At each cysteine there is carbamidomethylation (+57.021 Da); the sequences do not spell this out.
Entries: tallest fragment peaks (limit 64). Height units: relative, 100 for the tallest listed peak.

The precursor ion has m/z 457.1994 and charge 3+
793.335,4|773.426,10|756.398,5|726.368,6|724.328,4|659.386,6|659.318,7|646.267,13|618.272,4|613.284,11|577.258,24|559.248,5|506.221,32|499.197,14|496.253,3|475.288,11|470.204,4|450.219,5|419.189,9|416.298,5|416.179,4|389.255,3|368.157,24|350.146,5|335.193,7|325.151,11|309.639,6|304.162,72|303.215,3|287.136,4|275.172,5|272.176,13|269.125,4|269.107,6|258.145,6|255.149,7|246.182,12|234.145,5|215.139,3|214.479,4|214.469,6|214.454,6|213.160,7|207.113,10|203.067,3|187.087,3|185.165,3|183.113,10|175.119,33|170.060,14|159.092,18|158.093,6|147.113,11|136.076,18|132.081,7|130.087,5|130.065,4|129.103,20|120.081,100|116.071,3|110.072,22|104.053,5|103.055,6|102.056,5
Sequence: TEHMFFASDER (prob. 0.99)
Molecular formula: C59H84N16O20S
Precursor mass error: -0.3 ppm
Share of listed intensity explained: 56%
Backbone bonds with an ion: 8 of 10
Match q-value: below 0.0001
Observed mass: 1368.576 Da
Order not fixed by the main ion series: T1-H3
Assigned peaks: 102.06 Imm-E, 104.05 Imm-M, 110.07 Imm-H, 120.08 Imm-F, 158.09 y1-NH3, 175.12 y1, 203.07 int SD, 269.11 int HM, 287.14 y2-NH3, 304.16 y2, 350.15 b3-H2O, 368.16 b3, 416.18 int HMF, 419.19 y3, 499.20 b4, 506.22 y4, 559.25 y5-H2O, 577.26 y5, 618.27 a5, 646.27 b5, 724.33 y6, 793.34 b6

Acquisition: Experimental condition: material: SDS-PAGE gel band of immunoprecipitate; treatment: immunoprecipitation with monoclonal antibody; extract: antibody pull-down, in-gel digest. The proteins were cleaved with trypsin. Peptide fragmentation: HCD.